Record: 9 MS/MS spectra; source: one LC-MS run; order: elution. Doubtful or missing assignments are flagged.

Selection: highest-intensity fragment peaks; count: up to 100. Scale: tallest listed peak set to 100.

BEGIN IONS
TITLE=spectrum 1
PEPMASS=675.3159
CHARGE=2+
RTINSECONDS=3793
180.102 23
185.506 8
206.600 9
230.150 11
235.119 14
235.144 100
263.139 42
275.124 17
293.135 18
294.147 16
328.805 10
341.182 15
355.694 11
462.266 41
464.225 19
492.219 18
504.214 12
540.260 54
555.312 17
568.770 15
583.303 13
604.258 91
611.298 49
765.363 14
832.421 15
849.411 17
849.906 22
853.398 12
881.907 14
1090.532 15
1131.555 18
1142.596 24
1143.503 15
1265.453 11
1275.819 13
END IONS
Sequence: unassigned

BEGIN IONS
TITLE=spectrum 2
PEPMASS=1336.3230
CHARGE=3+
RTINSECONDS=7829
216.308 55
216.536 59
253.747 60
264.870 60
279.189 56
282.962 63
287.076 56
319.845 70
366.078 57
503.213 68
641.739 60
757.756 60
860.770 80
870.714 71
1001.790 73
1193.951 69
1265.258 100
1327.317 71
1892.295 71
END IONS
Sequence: no confident match

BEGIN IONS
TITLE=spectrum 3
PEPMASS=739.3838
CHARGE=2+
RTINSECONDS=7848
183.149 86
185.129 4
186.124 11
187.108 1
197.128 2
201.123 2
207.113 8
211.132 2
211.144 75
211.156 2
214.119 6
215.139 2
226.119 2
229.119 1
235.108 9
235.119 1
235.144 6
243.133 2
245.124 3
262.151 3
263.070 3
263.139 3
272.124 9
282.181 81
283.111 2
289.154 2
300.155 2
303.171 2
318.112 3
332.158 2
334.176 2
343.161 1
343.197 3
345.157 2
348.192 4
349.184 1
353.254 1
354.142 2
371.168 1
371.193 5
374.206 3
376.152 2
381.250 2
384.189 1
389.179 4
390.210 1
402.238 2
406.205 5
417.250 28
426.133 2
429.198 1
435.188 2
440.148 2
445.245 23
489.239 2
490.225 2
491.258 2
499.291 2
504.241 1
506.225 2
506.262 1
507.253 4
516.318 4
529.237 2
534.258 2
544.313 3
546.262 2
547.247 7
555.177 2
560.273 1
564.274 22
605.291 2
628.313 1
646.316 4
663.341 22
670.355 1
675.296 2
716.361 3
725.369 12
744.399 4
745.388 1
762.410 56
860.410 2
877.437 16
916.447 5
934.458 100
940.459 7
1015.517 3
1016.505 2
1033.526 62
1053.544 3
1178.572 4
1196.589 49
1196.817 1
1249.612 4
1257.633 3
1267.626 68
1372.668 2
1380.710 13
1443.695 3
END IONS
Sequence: unknown
A peptide near this m/z would explain some peaks: NVMADLEADGFISQPHTSAGR/3 at m/z 739.35, with 214.119 (b2), 345.157 (b3), 390.210 (y4), 491.258 (y5), 628.313 (y6), 725.369 (y7), 940.459 (y9), 1053.544 (y10), 1257.633 (y12), 1372.668 (y13), 1443.695 (y14)

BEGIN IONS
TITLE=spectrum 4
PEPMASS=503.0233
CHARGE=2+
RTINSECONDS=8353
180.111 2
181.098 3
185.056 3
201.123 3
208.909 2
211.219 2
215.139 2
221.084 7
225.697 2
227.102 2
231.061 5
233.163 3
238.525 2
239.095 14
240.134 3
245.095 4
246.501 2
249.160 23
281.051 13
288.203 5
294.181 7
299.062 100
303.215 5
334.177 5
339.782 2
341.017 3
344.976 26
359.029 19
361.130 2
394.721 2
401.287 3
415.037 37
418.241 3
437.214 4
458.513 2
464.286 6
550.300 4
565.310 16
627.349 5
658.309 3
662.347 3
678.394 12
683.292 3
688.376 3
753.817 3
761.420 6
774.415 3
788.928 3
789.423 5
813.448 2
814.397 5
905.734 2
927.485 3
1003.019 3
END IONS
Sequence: not identified

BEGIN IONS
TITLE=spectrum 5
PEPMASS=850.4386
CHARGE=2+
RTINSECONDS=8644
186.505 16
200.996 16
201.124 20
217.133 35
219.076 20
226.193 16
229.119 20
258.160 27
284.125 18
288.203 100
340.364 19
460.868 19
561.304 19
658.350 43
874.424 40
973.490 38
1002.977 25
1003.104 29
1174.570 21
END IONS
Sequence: no reliable match

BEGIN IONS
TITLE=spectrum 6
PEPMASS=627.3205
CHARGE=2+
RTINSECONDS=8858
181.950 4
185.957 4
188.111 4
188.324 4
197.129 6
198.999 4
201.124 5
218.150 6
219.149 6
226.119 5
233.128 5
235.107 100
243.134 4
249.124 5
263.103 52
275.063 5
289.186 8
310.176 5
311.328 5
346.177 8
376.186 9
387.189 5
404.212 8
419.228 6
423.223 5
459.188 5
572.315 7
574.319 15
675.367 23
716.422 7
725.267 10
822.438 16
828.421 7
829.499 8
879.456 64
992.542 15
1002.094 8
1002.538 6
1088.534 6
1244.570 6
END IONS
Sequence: no reliable match
A peptide near this m/z would explain some peaks: DFLGFTGLDAAK/2 at m/z 627.82, with 218.150 (y2), 263.103 (b2), 289.186 (y3), 376.186 (b3), 404.212 (y4), 574.319 (y6), 675.367 (y7), 822.438 (y8), 879.456 (y9), 992.542 (y10)

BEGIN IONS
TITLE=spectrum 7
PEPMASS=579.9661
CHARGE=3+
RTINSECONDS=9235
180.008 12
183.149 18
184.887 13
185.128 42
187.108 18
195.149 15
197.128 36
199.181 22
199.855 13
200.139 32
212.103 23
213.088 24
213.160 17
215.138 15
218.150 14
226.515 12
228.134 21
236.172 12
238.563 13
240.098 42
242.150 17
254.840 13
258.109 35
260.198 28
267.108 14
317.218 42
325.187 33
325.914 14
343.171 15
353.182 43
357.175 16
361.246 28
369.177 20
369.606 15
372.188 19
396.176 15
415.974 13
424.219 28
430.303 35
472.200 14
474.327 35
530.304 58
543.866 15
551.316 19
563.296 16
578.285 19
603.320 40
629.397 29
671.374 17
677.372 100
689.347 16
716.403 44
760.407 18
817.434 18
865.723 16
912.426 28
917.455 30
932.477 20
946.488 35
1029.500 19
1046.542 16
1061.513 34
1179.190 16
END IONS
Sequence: no reliable match

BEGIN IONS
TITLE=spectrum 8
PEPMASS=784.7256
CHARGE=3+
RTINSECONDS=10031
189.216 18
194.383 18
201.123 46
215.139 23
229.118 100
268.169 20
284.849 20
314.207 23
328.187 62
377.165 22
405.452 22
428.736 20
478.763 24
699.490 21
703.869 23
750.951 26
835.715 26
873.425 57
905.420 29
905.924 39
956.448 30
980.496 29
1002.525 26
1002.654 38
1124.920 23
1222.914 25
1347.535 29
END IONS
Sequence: no confident match

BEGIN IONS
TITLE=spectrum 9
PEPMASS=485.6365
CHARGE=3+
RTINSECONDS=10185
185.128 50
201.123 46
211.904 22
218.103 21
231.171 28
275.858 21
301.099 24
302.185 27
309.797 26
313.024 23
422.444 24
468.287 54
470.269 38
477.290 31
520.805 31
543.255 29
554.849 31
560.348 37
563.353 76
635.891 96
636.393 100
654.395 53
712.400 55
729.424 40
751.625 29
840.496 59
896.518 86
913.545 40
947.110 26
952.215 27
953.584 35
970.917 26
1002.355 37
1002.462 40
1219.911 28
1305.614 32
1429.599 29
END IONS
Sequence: AILRAELEKLSLV 80%
Assignments: 231.171 (y2), 635.891 (y11++), 185.128 (b2), 654.395 (b6), 896.518 (b8), 560.348 (b10-H2O++), 470.269 (int. LRAE), 636.393 (y11++ iso1)

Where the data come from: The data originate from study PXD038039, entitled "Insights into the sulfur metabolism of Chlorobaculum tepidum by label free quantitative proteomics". The sample comes from Chlorobaculum tepidum TLS. Sample details: material: whole cell lysate; time: 40 hours post incubation. Cleavage enzyme: trypsin. Note that fragmentation was by HCD.